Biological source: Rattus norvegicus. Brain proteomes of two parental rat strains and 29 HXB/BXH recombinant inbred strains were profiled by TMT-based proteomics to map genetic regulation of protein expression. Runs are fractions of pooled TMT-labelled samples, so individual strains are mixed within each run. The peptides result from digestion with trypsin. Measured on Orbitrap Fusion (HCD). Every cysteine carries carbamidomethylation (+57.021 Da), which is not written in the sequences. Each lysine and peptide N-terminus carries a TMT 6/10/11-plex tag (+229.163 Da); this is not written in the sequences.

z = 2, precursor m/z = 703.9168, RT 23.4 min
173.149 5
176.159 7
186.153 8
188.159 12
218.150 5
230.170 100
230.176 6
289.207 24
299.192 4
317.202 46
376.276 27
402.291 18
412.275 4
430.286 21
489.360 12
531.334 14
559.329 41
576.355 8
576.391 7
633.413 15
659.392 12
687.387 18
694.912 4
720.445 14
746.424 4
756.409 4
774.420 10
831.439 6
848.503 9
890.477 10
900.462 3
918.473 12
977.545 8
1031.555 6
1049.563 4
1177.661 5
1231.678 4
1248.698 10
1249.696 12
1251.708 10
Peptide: SLEQSGSLK
Match confidence: near certain
Mods: only the fixed ones
Calculated mass: 1405.8182 Da
Precursor mass error: +0.6 ppm
Explained intensity: 82%
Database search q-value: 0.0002
Protein: Lambda-crystallin homolog (Cryl1, Q811X6)
Location: 55-63
Protein's organism: Rattus norvegicus
Measured neutral mass: 1405.819 Da
Stretches of unproven order: none
Annotated peaks:
230.170: whole tag
289.207: a1
317.202: b1
376.276: y1
402.291: a2
412.275: b2-H2O
430.286: b2
489.360: y2
531.334: a3
559.329: b3
576.391: y3
633.413: y4
659.392: a4
687.387: b4
694.912: prec-H2O²⁺
720.445: y5
746.424: a5
756.409: b5-H2O
774.420: b5
831.439: b6
848.503: y6
890.477: a7
900.462: b7-H2O
918.473: b7
977.545: y7
1031.555: b8